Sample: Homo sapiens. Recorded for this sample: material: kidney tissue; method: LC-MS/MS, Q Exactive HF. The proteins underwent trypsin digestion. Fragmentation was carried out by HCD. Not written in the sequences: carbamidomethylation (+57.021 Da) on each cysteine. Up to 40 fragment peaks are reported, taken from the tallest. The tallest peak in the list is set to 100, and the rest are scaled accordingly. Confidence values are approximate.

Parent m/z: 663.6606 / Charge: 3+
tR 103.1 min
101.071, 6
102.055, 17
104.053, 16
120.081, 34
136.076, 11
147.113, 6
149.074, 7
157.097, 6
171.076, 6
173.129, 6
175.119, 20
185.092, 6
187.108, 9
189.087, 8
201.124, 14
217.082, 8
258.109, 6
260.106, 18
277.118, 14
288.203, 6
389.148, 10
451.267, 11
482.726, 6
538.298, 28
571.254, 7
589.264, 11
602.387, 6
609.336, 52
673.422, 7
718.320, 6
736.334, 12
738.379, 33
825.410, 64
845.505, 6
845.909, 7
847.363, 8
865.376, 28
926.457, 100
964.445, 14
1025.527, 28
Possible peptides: {"MQESLFEVVTSEASYLR": "99%"}
Formula: C87H137N21O30S | Theoretical neutral mass: 1987.9561 Da | Error: +1.9 ppm | Explained intensity: 90% | Bond coverage: 14 of 16 | Protein: Rho guanine nucleotide exchange factor 15 (ARHGEF15, O94989) | Position in protein: 418-434 | Organism: Homo sapiens | Measured neutral mass: 1987.960 Da | Stretches of unproven order: M1-Q2, S4-L5
Identified fragments: 101.071 = imm(Q); 102.055 = imm(E); 104.053 = imm(M); 120.081 = imm(F); 136.076 = imm(Y); 171.076 = internal TS-H2O; 173.129 = internal SL-CO; 175.119 = y1; 189.087 = internal TS; 201.124 = internal SL; 217.082 = internal ES; 258.109 = internal QE; 260.106 = b2; 277.118 = internal FE; 288.203 = y2; 389.148 = b3; 451.267 = y3; 538.298 = y4; 571.254 = b5-H2O; 589.264 = b5; 609.336 = y5; 718.320 = b6-H2O; 736.334 = b6; 738.379 = y6; 825.410 = y7; 847.363 = b7-H2O; 865.376 = b7; 926.457 = y8; 964.445 = b8; 1025.527 = y9